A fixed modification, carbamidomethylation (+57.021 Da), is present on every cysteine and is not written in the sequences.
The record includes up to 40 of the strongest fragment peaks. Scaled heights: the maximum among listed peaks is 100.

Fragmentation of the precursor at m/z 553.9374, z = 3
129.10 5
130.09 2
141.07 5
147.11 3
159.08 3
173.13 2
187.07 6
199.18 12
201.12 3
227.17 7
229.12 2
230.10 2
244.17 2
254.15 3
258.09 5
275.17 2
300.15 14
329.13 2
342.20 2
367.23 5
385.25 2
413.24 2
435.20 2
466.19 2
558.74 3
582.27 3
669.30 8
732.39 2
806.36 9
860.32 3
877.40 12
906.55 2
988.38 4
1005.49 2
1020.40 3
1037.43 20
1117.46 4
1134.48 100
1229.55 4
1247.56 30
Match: ADLILPCAHSFCQK, 99%
Elemental formula: C72H114N20O21S2 | Monoisotopic mass: 1658.7909 Da | Explained intensity: 90% | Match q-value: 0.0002 | Precursor neutral mass: 1658.790 Da
Explained peaks:
  129.10 y(1)-H2O+
  130.09 y(1)-NH3+
  147.11 y(1)+
  159.08 a(2)+
  187.07 b(2)+
  199.18 internal LI-CO
  201.12 internal DL-CO
  227.17 internal LI
  229.12 internal DL
  230.10 internal PC-CO
  258.09 internal PC
  275.17 y(2)+
  300.15 b(3)+
  329.13 internal PCA
  342.20 internal DLI
  385.25 a(4)+
  413.24 b(4)+
  435.20 y(3)+
  466.19 internal PCAH
  558.74 y(9)-H2O++
  582.27 y(4)+
  669.30 y(5)+
  806.36 y(6)+
  877.40 y(7)+
  1020.40 y(8)-NH3+
  1037.43 y(8)+
  1117.46 y(9)-NH3+
  1134.48 y(9)+
  1229.55 y(10)-H2O+
  1247.56 y(10)+

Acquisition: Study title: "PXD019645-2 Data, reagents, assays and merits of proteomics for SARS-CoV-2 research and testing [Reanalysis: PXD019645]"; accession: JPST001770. Peptides were generated by digestion with trypsin. MS used: Orbitrap Fusion Lumos.